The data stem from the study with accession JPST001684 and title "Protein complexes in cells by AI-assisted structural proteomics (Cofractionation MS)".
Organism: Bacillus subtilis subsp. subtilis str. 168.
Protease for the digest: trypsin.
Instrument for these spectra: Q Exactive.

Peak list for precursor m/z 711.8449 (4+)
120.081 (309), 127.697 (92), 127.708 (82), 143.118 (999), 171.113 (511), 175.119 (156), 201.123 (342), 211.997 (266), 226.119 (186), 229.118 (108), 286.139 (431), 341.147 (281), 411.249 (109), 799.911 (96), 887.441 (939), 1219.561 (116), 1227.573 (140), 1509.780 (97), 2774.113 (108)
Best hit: GLDISGVTHVYNFDVPQDPESYVHR [high]
Modified residues: none | Formula: C127H186N34O41 | Calculated mass: 2843.3515 Da | Mass error: -0.3 ppm | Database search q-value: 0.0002 | Precursor neutral mass: 2843.350 Da
What each peak is: 120.081 [imm(F)] | 143.118 [a2] | 171.113 [b2] | 175.119 [y1] | 201.123 [internal IS] | 226.119 [internal PQ] | 229.118 [internal LD] | 286.139 [b3] | 341.147 [internal PQD] | 411.249 [y3] | 887.441 [y7] | 1227.573 [y10]